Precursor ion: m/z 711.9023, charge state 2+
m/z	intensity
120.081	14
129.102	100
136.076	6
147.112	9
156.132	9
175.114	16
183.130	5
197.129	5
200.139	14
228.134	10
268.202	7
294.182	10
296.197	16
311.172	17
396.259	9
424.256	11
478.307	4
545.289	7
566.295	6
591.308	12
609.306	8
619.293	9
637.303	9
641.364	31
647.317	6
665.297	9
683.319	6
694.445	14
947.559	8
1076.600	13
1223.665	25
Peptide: AKFEELNLALFK
Match confidence: 0.99
Competing matches: nothing close
Modified residues: none
Chemical formula: C68H107N15O18
Calculated mass: 1421.7919 Da
Precursor error: -1.3 ppm
Intensity explained: 46%
Backbone bonds with an ion: 6 of 11
Observed mass: 1421.790 Da
Order not shown by the fragments: A1-K2, E5-L8, A9-L10
Annotated peaks: 120.081 -> imm(F); 129.102 -> y1-H2O; 147.112 -> y1; 200.139 -> b2; 294.182 -> y2; 478.307 -> y4; 947.559 -> y8; 1076.600 -> y9; 1223.665 -> y10

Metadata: Protease: trypsin.